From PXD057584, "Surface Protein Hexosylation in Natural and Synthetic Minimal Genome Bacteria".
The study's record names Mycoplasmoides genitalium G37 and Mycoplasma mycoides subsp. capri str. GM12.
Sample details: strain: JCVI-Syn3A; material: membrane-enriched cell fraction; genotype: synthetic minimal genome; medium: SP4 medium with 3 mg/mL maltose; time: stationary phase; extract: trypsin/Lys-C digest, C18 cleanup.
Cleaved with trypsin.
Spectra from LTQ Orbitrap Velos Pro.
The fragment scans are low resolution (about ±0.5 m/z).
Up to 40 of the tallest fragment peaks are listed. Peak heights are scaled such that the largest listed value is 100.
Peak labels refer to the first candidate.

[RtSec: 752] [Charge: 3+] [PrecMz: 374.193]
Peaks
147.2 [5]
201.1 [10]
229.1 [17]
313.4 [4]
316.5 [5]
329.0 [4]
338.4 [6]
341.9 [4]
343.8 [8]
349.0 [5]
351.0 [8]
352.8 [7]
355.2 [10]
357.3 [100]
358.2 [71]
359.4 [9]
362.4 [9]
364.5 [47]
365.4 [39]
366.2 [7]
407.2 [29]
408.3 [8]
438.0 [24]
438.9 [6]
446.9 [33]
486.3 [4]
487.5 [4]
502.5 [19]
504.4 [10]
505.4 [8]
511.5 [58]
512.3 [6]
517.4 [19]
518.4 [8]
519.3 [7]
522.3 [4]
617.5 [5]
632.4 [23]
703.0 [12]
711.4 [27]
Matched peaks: 147.2 is y1, 407.2 is y3, 522.3 is y4, 446.9 is y7++, 511.5 is y8++, 229.1 is b2, 201.1 is a2, 357.3 is b3 or b6++, 408.3 is y3 isotope
Best candidate: VEQNKDPYK
Confidence: 99%
Mods: none
Elemental formula: C49H77N13O17
Monoisotopic mass: 1119.5560 Da
Cleavages seen: 5 of 8
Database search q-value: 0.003
Observed mass: 1119.557 Da
Specificity: one end was not made by the enzyme
Stretches of unproven order: Q3-K5, P7-Y8